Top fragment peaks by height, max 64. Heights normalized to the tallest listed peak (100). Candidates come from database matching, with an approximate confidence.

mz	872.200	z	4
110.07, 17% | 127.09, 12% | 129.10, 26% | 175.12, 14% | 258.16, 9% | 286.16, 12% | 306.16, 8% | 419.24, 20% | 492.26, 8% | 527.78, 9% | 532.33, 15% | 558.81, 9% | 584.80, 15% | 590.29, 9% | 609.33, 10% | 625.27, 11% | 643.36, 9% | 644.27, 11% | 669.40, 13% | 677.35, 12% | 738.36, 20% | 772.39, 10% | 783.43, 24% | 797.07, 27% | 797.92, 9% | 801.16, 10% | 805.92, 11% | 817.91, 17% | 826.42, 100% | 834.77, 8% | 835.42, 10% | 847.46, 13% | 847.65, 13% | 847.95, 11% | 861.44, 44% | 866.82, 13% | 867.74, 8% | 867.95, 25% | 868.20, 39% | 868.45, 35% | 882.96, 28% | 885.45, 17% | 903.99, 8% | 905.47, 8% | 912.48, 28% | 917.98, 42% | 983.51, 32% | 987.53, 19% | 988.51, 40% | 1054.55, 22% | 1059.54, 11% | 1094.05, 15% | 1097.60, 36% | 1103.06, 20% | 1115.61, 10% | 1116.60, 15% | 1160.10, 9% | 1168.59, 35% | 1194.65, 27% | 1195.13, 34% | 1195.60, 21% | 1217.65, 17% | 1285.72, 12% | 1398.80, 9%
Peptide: VWDNEKIVIPFDHQIPADSINAAENHILMR (0.99)
PTMs: none; Elemental formula: C156H241N43O46S; Theoretical neutral mass: 3484.7562 Da; Backbone bonds with an ion: 20 of 29; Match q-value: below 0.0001; Protein match: 3-isopropylmalate dehydratase large subunit (leuC, Q6LY44); Protein positions: 54-83; Protein's organism: Methanococcus maripaludis; Measured neutral mass: 3484.771 Da; Order taken from the database: V1-W2, D3-E5, V8-I9, F11-D12, H13-Q14, P16-D18, N25-H26
Matched peaks: y1 +R (175.12), y2 +M (306.16), y3 +L (419.24), y4 +I (532.33), y6 +NH (783.43), y7 +E (912.48), y8 +A (983.51), y8^2+ (492.26), y9 +A (1054.55), y9^2+ (527.78), y10 +N (1168.59), y10^2+ (584.80), y15^2+ (826.42), y16^2+ +I (882.96), y18^3+ +HQ (677.35), y21^3+ +PFD (797.07), y24^3+ +IVI (905.47), b2 +VW (286.16), b5 +DNE (644.27), b7 +KI (885.45), b9 +VI (1097.60), b10 +P (1194.65), b14^2+ (861.44), b15^2+ +I (917.98), b18^2+ +PAD (1059.54), b19^2+ +S (1103.06), y15-NH3^2+ (817.91), b19-H2O^2+ (1094.05), a2 (258.16), internal PFDHQ (625.27), internal PFDHQI (738.36), immonium H (110.07)
Further peaks fit a co-eluting peptide: KVGPFLTSADVVAITKGDIISQAER (3+, m/z 872.50): y5 (590.29), y9 (988.51), b11 (1115.61), y10 (1116.60), y11 (1217.65), b13 (1285.72), b14 (1398.80)

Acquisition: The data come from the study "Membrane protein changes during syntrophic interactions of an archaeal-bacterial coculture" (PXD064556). The study's record names Nitratidesulfovibrio vulgaris str. Hildenborough and Methanococcus maripaludis S2. Recorded for this sample: treatment: monoculture; material: whole cells; medium: CCMA medium, anaerobic, 37 °C; time: stationary phase. Proteolysis was carried out with trypsin. Mass spectrometer: Orbitrap Exploris 480. Fragmentation method: HCD.